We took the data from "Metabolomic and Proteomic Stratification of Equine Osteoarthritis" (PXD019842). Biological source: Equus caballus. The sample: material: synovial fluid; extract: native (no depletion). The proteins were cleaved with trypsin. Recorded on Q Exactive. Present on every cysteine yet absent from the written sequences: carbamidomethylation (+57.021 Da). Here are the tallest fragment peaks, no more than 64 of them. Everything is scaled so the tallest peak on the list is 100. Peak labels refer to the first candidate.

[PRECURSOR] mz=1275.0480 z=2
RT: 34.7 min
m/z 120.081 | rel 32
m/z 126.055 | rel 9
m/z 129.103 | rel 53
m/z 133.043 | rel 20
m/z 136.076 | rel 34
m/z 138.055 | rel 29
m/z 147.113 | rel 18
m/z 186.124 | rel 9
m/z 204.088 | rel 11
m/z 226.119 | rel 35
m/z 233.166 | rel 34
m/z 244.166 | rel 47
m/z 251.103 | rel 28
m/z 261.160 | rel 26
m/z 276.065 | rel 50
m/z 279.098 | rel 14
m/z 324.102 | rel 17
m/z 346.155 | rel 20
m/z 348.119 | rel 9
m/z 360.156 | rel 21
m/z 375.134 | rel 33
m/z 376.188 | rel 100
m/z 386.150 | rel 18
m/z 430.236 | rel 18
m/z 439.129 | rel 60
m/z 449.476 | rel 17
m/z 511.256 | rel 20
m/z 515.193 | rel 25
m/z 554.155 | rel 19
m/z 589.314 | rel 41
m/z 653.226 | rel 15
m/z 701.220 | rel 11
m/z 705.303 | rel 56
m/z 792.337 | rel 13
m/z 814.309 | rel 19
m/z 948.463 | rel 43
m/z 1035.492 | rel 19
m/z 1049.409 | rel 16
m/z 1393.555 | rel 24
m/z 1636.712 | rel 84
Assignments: 120.081 = imm. F | 129.103 = y1-H2O | 133.043 = imm. C(cam) | 136.076 = imm. Y | 147.113 = y1 | 186.124 = internal GK | 226.119 = internal PQ | 233.166 = a2 | 244.166 = y2 | 251.103 = internal DY-CO | 261.160 = b2 | 276.065 = internal CD | 279.098 = internal DY | 324.102 = internal YC | 346.155 = internal CGK | 360.156 = internal PFD | 375.134 = internal CDV | 376.188 = b3 | 386.150 = internal PQC | 439.129 = internal DYC | 515.193 = internal PQCE | 554.155 = internal DYCD | 589.314 = y5 | 705.303 = internal PFDCGK | 814.309 = b6 | 948.463 = y8 | 1035.492 = y9 | 1636.712 = y14
Call: LFDYCDVPQCESSPFDCGKPK
How sure: probable, 90%
Mods: only the fixed ones | Chemical formula: C110H161N27O37S3 | Theoretical neutral mass: 2548.0709 Da | Precursor error: +4.1 ppm | Share of listed intensity explained: 83% | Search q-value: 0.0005 | Protein match: Plasminogen (PLG, P80010) | Position in protein: 79-99 | Neutral mass: 2548.081 Da | Residues whose order the peaks leave open: L1-F2, Y4-D6, P8-S12, P14-D16, C17-K19